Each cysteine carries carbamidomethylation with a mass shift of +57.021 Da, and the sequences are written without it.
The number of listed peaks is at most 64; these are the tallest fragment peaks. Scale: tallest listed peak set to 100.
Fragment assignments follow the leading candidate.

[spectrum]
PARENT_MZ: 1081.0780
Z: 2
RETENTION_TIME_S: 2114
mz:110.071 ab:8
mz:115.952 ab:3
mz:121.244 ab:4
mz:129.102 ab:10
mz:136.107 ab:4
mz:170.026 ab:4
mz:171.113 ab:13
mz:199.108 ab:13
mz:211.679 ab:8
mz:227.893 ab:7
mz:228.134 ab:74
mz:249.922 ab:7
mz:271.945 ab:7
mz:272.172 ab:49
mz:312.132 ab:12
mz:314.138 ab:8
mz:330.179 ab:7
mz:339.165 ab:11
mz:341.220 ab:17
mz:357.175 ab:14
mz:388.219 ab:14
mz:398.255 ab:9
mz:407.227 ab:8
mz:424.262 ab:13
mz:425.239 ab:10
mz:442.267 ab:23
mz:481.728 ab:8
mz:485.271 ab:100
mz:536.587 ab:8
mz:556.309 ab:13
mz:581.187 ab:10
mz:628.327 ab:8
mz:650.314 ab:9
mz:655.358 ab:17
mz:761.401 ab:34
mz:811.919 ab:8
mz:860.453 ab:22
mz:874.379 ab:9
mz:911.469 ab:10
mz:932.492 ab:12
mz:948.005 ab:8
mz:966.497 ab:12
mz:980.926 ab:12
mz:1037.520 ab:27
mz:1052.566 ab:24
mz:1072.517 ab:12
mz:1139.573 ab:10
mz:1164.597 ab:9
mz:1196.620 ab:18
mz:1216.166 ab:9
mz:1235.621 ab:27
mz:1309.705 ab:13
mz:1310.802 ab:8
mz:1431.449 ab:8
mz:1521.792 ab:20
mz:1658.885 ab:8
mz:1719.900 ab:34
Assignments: [(129.10, "y1-H2O"), (171.11, "internal LG"), (199.11, "internal TP"), (228.13, "b2"), (339.17, "internal PPGS"), (341.22, "b3"), (388.22, "y4"), (424.26, "b4-H2O"), (425.24, "b4-NH3"), (442.27, "b4"), (485.27, "y5"), (556.31, "y6"), (655.36, "y14^2+"), (761.40, "y16^2+"), (811.92, "y17^2+"), (860.45, "y18^2+"), (1052.57, "y11"), (1196.62, "y13"), (1309.71, "y14"), (1521.79, "y16"), (1658.89, "b17-H2O"), (1719.90, "y18")]
Peptide: LNLTPTPDLGSPAKAEAPPGSK
Certainty: 0.99
Alternative assignments: none in contention
Chemical formula: C95H157N25O32 | Theoretical neutral mass: 2160.1426 Da | Mass error: -0.6 ppm | Stretches of unproven order: L1-N2, P7-D8, G10-S11, P12-E16, P19-K22

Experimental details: Sample conditions: run type: standard. The fragments were produced by HCD. These are synthetic peptides, not a digest.